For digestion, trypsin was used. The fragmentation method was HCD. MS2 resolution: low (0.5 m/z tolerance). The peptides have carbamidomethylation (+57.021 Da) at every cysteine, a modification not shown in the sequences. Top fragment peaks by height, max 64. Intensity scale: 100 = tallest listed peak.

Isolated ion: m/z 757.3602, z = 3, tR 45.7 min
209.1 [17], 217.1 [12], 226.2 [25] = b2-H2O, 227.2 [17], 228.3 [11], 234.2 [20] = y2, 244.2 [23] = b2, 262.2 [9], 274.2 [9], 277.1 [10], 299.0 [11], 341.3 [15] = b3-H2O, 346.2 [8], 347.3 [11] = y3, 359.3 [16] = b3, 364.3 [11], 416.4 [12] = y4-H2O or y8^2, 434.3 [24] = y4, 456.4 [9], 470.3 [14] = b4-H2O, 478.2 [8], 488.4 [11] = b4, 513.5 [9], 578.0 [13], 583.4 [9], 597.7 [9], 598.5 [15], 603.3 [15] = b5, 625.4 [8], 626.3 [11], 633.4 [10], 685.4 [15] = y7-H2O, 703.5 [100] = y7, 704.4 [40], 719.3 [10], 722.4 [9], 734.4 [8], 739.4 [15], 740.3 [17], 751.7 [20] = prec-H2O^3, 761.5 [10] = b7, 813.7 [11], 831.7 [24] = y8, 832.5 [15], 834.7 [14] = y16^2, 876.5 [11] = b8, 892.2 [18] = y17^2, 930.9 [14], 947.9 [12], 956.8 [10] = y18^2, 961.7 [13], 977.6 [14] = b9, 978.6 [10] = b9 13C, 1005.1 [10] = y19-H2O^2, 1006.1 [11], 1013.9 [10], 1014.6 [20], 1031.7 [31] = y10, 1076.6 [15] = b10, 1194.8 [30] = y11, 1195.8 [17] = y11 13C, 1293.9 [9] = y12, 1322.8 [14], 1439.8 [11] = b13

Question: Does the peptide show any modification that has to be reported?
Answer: No.

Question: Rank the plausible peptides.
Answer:
1. DKDEDTGDTVYTVKPGDSLSK (0.99)

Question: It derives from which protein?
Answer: Uncharacterized protein DR_0888 (DR_0888, Q9RVY3), residues 196 to 216.

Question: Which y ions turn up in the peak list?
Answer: y2, y3, y4, y7, y8, y10, y11, y12, y16, y17 and y18.

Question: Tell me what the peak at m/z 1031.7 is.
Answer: Peak m/z 1031.7 -> y10: the last 10 residues (TVKPGDSLSK), charge 1+.